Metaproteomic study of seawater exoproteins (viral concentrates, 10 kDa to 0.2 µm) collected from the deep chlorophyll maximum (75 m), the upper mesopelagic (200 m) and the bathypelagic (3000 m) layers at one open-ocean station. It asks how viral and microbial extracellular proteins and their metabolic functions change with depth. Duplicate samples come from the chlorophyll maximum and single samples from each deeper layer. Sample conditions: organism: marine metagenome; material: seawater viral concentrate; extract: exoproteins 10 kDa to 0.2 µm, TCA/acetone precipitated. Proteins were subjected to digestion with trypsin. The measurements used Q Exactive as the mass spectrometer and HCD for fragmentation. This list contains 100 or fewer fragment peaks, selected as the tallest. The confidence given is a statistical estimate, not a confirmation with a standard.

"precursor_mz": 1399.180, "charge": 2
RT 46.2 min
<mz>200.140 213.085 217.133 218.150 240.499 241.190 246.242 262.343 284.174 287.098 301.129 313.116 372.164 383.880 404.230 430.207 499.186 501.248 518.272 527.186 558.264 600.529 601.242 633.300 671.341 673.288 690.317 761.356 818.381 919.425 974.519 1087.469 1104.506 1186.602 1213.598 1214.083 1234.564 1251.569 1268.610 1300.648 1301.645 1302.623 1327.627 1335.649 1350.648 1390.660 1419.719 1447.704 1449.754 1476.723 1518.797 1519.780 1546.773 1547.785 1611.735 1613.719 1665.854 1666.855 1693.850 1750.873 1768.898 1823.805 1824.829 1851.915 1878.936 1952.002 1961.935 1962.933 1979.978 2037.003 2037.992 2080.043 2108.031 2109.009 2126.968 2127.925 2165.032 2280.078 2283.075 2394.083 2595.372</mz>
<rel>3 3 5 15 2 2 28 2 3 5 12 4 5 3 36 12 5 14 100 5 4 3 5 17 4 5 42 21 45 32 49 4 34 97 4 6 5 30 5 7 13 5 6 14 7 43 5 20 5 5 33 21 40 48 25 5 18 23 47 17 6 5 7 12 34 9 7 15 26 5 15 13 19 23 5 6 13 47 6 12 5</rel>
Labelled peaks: 218.150 = y2 +AK, 404.230 = y3 +W, 518.272 = y4 +N, 633.300 = y5 +N(deam), 690.317 = y6 +G, 761.356 = y7 +A, 818.381 = y8 +G, 919.425 = y9 +T, 1104.506 = y11 +GQ, 1251.569 = y12 +F, 1350.648 = y13 +V, 1611.735 = y15 +NF, 1823.805 = y17 +PD, 2126.968 = y19 +FR, 430.207 = b5, 558.264 = b6 +Q, 671.341 = b7 +L, 974.519 = b9 +FR, 1186.602 = b11 +PD, 1300.648 = b12 +N, 1447.704 = b13 +F, 1546.773 = b14 +V, 1693.850 = b15 +F, 1750.873 = b16 +G, 1878.936 = b17 +Q, 1979.978 = b18 +T, 2037.003 = b19 +G, 2108.031 = b20 +A, 2165.032 = b21 +G, 2280.078 = b22 +N(deam), 2394.083 = b23 +N, 200.140 = y2-H2O, 501.248 = y4-NH3, 673.288 = y6-NH3, 1087.469 = y11-NH3, 1234.564 = y12-NH3, 2109.009 = y19-H2O, 1961.935 = b18-H2O, 1962.933 = b18-NH3, 1419.719 = a13, 1665.854 = a15, 2080.043 = a20, 1390.660 = precursor-NH3++, 213.085 = int. PD, 287.098 = int. GN(deam)N, 301.129 = int. NW, 372.164 = int. NWA, 1547.785 = b14 13C, 1666.855 = a15 13C
Best match: AGPFGQLFRPDNFVFGQTGAGN(deam)NWAK - 0.98
PTMs: deamidation on N22
Theoretical neutral mass: 2796.3408 Da
Explained intensity: 81%
Backbone bonds with an ion: 18 of 25
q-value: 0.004
Neutral mass: 2796.345 Da
Stretches of unproven order: A1-G5, F8-R9, P10-D11, A25-K26